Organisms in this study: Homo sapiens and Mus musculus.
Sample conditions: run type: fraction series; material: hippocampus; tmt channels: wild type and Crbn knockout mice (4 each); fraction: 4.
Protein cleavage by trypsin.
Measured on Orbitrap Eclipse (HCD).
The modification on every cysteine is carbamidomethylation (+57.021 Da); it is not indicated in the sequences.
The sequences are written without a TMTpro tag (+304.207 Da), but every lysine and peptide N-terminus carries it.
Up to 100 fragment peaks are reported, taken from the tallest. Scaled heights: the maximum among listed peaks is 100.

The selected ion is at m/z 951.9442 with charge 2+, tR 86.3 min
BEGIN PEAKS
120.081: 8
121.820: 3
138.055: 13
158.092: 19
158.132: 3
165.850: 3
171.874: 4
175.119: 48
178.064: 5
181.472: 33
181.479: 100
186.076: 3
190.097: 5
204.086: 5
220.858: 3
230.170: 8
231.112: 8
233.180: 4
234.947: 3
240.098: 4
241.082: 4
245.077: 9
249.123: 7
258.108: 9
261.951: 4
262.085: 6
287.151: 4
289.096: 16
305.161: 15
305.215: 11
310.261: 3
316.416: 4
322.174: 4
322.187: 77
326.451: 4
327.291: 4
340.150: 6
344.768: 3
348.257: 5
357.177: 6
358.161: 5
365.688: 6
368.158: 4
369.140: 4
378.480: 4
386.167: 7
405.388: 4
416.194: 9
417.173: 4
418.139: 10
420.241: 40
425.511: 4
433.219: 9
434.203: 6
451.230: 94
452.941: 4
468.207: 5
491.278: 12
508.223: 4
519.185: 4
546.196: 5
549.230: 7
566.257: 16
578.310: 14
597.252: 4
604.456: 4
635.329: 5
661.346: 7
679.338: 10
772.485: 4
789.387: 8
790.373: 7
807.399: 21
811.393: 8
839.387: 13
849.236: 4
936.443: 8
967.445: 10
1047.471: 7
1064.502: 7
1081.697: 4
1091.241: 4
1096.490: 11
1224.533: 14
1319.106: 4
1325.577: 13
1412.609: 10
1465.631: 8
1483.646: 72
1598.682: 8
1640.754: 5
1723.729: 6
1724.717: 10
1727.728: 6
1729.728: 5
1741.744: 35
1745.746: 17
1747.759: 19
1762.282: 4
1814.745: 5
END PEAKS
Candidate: DASTCQEQLDEFR [secure, 99%]
Chemical formula: C72[13C]7H124N20[15N]2O30S; Explained intensity: 60%; Cleavages seen: 11 of 12; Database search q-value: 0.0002; Protein's organism: Mus musculus; Observed mass: 1901.874 Da
Explained peaks:
120.081 imm(F)
158.092 y1-NH3
175.119 y1
240.098 internal QE-H2O
245.077 internal DE
258.108 internal QE
262.085 internal TC
289.096 internal CQ
305.161 y2-NH3
305.215 whole tag
322.187 y2
340.150 internal LDE-H2O
357.177 internal QLD
358.161 internal LDE
368.158 internal QEQ-H2O
386.167 internal QEQ
418.139 internal CQE
420.241 b1
433.219 y3-H2O
434.203 y3-NH3
451.230 y3
491.278 b2
519.185 internal TCQE
546.196 internal CQEQ
549.230 y4-NH3
566.257 y4
578.310 b3
661.346 b4-H2O
679.338 y5
789.387 y6-H2O
790.373 y6-NH3
807.399 y6
811.393 a5
839.387 b5
936.443 y7
967.445 b6
1047.471 y8-NH3
1064.502 y8
1096.490 b7
1325.577 y10
1412.609 y11
1465.631 y12-H2O
1483.646 y12